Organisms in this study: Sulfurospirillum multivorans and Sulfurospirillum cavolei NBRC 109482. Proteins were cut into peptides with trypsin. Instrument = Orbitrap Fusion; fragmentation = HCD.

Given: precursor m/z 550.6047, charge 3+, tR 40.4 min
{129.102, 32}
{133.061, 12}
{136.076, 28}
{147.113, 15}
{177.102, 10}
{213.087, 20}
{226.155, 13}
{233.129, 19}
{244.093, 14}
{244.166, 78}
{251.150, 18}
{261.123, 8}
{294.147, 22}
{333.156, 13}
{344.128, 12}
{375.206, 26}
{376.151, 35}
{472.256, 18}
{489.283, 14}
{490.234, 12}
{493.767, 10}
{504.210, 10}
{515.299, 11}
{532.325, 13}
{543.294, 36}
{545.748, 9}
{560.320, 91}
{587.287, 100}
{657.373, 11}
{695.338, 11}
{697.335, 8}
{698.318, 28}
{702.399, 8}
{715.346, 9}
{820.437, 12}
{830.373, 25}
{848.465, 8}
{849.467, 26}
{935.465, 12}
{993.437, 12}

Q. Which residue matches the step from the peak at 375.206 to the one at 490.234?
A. Taking the difference yields 115.028, in agreement with aspartate (D), residue mass 115.027.

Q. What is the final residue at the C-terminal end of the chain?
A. K (lysine).

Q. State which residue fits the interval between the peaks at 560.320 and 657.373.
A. The separation is 97.053, consistent with proline (P) at residue mass 97.053.

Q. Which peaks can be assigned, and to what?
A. 147.11 y1 | 244.17 y2 | 375.21 y3 | 490.23 y4 | 587.29 y5 | 294.15 y5 2+ | 715.35 y6 | 830.37 y7 | 993.44 y8 | 545.75 y9 2+ | 489.28 b4 | 560.32 b5 | 657.37 b6 | 820.44 b7 | 935.47 b8 | 129.10 y1-H2O | 226.16 y2-H2O | 697.34 y6-H2O | 698.32 y6-NH3 | 472.26 b4-NH3 | 543.29 b5-NH3 | 532.33 a5 | 213.09 int. PD | 233.13 int. PY-CO | 244.09 int. DQ | 261.12 int. PY | 333.16 int. FNA | 344.13 int. PDM | 376.15 int. PYD | 504.21 int. PYDQ | 136.08 Imm-Y

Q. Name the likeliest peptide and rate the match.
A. KVFNAPYDQPDMPK (confidence 0.99)

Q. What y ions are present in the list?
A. y1, y2, y3, y4, y5, y6, y7, y8 and y9.